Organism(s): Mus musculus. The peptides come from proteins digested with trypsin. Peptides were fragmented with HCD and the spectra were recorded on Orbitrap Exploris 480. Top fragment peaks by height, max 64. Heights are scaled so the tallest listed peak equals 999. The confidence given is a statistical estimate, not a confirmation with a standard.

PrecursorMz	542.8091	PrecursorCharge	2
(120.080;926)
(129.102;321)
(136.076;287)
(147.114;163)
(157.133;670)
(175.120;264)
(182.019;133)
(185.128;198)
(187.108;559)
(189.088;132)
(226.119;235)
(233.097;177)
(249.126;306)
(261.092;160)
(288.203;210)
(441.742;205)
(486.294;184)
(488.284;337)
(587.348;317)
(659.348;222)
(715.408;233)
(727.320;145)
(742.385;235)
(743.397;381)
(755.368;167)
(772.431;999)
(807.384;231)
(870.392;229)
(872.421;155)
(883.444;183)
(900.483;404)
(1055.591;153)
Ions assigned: 175.120 -> y1 +R | 288.203 -> y2 +L | 488.284 -> y4 +AE | 587.348 -> y5 +V | 715.408 -> y6 +Q | 772.431 -> y7 +G | 900.483 -> y8 +Q | 185.128 -> b2 +AL | 441.742 -> y8-H2O++ | 157.133 -> a2
Proposed peptide: ALQGQVAELR
Posterior probability: 99%
Lower-ranked matches: none close
Modifications: none | Chemical formula: C46H81N15O15 | Monoisotopic mass: 1083.6037 Da | Precursor mass error: -0.0 ppm | Intensity explained: 40% | Bonds covered: 7 of 9 | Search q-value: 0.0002 | Protein match: Rho GTPase-activating protein 22 (Arhgap22, Q8BL80) | Precursor neutral mass: 1083.604 Da